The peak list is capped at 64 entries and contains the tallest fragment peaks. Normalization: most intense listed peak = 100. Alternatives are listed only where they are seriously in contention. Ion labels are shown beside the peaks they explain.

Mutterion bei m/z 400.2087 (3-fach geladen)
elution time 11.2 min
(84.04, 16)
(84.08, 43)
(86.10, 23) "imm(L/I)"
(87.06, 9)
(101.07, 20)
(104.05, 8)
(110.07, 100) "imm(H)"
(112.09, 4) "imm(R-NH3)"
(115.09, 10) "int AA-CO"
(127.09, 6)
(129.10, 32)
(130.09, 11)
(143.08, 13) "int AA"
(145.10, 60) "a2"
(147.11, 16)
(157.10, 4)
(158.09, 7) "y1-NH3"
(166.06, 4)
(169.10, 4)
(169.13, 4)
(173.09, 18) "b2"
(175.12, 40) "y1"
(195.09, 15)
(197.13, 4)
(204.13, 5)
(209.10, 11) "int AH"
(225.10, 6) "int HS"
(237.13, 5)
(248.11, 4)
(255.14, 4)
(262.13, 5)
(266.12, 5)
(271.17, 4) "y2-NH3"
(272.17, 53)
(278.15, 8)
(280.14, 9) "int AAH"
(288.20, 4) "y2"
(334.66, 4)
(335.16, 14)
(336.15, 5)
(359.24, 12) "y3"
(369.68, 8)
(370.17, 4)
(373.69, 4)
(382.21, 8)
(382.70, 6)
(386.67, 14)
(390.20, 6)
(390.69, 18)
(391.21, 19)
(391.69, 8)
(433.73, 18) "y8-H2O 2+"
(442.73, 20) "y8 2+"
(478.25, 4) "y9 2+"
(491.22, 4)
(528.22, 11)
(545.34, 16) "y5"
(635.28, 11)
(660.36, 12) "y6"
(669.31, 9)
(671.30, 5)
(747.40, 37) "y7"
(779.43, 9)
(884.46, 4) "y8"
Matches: {"TAAAHSDSVAIR": 0.99}
Modifications: none
Formula: C49H83N17O18
Monoisotopic mass: 1197.6102 Da
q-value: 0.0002

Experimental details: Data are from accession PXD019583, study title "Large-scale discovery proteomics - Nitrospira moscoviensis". Sample from Nitrospira moscoviensis. Protein cleavage by trypsin. The peptides were measured on Q Exactive.